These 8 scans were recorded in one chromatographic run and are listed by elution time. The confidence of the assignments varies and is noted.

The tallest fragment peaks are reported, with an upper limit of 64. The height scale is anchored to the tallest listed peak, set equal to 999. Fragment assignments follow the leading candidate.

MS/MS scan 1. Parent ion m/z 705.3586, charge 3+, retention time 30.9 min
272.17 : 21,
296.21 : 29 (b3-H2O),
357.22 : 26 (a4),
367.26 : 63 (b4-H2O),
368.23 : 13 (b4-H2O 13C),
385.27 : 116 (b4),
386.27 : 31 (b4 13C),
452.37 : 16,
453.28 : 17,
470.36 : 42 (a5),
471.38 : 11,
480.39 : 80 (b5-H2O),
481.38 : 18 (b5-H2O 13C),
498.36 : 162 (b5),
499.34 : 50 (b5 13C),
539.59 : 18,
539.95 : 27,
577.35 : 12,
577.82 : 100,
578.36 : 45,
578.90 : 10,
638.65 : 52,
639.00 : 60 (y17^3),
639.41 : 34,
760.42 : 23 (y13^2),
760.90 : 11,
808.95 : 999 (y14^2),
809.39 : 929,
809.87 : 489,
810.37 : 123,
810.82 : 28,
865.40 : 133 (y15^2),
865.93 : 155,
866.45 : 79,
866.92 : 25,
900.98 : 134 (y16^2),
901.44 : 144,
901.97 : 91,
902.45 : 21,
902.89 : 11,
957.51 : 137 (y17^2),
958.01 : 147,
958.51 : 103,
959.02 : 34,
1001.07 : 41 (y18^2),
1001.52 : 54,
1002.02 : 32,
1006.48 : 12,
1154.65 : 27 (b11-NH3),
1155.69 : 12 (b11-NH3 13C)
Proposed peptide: ISLAIPGFEDQENNARPSR (90%)
Elemental formula: C90H144N28O31
Intensity explained: 43%
Species: Bifidobacterium longum
Precursor neutral mass: 2113.054 Da

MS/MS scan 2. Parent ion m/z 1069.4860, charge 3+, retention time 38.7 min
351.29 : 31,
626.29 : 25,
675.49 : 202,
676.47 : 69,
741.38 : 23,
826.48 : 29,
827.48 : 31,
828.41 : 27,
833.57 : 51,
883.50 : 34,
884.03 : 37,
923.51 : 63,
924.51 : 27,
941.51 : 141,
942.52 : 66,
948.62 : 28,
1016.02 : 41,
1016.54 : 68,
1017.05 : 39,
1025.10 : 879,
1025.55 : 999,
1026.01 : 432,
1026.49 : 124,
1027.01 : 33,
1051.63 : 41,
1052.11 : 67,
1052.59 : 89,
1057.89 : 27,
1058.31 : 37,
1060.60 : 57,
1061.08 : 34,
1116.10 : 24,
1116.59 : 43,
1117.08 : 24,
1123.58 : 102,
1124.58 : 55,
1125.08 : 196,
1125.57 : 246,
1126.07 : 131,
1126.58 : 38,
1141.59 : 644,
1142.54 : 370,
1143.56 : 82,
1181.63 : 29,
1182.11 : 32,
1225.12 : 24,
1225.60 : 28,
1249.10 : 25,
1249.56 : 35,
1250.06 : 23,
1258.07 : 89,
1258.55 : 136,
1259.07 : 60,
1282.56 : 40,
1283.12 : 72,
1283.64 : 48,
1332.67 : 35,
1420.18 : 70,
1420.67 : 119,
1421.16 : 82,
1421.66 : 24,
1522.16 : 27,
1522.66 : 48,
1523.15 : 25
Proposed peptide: unknown
Precursor neutral mass: 3205.436 Da

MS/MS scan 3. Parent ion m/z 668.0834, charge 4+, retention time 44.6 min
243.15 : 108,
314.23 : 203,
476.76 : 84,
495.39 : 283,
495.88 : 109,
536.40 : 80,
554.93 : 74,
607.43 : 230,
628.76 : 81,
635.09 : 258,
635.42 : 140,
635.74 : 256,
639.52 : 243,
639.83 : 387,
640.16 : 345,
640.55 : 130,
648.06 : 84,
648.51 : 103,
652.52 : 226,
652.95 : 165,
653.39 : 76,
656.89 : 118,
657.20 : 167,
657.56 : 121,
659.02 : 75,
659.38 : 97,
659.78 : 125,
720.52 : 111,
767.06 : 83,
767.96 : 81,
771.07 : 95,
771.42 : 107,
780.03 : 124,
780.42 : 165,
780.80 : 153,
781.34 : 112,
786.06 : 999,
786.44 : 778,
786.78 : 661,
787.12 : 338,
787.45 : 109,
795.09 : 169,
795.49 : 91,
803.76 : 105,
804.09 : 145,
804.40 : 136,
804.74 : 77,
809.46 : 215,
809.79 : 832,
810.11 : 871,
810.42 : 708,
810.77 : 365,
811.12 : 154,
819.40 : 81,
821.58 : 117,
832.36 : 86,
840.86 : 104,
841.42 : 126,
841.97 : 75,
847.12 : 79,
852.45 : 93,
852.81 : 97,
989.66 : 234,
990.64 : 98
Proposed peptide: unknown
Precursor neutral mass: 2668.304 Da

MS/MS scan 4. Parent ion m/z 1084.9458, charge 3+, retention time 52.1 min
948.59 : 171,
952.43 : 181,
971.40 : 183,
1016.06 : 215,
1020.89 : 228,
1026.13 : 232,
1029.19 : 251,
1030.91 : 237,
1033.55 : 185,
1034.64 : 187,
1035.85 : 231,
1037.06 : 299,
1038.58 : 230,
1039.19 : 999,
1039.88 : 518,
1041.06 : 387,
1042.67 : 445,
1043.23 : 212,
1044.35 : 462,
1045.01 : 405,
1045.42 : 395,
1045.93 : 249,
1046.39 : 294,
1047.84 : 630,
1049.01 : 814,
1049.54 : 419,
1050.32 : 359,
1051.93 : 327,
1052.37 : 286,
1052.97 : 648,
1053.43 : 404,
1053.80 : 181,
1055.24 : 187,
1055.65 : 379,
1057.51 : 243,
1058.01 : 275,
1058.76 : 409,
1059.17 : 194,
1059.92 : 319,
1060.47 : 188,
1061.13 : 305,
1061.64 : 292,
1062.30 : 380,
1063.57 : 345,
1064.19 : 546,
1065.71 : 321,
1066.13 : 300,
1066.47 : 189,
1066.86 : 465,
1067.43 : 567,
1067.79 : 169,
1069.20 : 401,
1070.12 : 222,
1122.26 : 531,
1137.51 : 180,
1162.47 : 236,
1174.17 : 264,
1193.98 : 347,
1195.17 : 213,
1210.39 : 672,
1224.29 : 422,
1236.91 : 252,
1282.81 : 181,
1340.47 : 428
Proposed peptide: unknown
Precursor neutral mass: 3251.816 Da

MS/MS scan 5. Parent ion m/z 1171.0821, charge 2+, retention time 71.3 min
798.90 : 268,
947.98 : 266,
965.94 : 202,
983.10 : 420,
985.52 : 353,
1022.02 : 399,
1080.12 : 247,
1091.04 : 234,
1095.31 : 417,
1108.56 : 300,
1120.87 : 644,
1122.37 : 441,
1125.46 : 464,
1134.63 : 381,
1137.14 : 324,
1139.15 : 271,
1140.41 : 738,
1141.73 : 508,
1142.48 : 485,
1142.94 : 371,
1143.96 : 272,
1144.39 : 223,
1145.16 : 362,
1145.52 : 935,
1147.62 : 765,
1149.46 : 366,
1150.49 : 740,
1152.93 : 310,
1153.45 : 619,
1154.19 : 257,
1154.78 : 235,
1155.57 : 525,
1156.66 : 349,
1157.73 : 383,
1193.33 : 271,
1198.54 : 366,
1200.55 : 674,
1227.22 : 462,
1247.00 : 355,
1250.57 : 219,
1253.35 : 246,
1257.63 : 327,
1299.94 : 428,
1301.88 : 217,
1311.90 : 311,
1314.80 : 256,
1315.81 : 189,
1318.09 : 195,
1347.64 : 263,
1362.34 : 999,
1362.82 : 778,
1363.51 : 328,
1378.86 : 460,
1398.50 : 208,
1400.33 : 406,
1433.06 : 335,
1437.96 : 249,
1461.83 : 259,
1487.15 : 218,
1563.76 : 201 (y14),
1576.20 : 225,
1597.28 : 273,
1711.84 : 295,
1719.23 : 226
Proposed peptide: VVDDTTFTVDLDQSDSVFPIK (55%)
Precursor neutral mass: 2340.150 Da

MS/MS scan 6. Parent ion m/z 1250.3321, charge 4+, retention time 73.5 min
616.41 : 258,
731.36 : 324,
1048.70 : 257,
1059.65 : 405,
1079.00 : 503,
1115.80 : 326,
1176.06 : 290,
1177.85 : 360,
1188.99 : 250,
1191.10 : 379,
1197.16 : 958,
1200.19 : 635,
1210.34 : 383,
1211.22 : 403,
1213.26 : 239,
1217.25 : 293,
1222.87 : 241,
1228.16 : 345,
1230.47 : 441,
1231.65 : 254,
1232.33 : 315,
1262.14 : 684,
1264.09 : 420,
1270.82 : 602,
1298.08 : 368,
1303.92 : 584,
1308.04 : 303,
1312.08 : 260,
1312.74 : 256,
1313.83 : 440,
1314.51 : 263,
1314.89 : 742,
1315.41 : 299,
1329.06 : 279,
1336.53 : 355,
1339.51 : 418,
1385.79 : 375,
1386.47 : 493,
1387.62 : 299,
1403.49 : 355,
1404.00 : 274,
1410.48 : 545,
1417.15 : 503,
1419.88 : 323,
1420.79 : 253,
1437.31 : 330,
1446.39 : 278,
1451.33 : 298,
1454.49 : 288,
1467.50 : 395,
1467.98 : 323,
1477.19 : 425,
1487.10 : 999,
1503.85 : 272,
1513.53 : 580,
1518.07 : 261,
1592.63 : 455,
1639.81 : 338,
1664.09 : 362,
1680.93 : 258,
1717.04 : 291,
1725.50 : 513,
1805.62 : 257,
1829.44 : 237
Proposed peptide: unknown
Precursor neutral mass: 4997.299 Da

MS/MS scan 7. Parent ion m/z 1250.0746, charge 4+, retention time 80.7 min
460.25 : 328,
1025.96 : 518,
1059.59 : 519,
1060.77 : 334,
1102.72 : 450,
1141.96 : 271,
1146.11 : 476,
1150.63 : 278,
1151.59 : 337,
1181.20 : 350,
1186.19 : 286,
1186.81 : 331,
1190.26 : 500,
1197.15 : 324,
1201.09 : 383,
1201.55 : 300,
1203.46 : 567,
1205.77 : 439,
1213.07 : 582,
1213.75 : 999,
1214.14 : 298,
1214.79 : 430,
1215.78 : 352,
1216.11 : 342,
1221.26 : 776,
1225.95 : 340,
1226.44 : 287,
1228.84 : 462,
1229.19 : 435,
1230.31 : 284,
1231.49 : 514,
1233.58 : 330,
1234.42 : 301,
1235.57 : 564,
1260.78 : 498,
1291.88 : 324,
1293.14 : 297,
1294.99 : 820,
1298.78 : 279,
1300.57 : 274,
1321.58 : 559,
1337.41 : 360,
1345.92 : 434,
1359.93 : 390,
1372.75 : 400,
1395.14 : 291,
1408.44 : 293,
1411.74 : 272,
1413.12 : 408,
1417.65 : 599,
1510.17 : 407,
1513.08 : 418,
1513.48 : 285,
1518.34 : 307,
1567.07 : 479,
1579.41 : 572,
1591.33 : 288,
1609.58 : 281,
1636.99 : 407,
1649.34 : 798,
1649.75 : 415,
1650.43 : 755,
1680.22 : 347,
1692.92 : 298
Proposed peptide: no confident match
Precursor neutral mass: 4996.269 Da

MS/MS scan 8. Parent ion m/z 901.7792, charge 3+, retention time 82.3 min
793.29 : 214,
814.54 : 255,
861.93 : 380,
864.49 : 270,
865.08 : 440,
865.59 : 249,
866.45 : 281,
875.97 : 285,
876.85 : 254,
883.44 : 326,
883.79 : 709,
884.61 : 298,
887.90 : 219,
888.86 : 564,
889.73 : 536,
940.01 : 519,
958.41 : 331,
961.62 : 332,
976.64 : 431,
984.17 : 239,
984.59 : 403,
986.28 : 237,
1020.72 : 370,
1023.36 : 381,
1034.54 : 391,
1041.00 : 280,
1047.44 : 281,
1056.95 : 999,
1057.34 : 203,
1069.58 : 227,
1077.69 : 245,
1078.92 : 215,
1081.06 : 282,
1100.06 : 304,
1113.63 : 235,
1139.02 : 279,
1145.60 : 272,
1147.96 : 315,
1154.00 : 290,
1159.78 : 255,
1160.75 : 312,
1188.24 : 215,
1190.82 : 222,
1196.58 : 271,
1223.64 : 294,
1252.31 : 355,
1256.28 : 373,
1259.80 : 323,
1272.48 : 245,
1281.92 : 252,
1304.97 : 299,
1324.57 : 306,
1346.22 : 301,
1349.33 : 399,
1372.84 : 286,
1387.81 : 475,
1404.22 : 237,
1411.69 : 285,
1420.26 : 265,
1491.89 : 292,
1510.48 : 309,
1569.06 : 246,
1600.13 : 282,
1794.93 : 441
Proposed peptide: unassigned
Precursor neutral mass: 2702.316 Da

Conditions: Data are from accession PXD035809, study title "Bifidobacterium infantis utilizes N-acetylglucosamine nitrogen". The study covers Bifidobacterium longum subsp. infantis and Bifidobacterium longum subsp. infantis ATCC 15697 = JCM 1222 = DSM 20088. The sample was digested using trypsin. The spectra were recorded on Orbitrap Fusion. Fragment tolerance: 0.5 m/z.